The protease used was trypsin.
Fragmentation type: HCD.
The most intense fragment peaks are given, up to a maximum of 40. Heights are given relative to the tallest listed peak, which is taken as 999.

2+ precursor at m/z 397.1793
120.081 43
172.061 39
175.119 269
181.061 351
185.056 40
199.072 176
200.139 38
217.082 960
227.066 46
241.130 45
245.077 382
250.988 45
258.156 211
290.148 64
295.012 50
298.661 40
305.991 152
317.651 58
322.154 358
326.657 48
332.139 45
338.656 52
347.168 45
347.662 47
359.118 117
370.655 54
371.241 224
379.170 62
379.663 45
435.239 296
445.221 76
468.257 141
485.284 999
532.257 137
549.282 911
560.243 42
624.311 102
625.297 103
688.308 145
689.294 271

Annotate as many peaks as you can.
175.119 -> y1+; 217.082 -> a2+; 227.066 -> b2-H2O+; 245.077 -> b2+; 258.156 -> y2-CH4SO+; 322.154 -> y2+; 359.118 -> b3+; 371.241 -> y3-CH4SO+; 435.239 -> y3+; 485.284 -> y4-CH4SO+; 532.257 -> y4-NH3+; 549.282 -> y4+

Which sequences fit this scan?
  DENIM[Oxidation]R	0.95

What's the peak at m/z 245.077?
The peak at m/z 245.077 comes from b2+, that is, the first 2 residues (DE), charge 1+.

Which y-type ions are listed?
y1, y2, y3 and y4.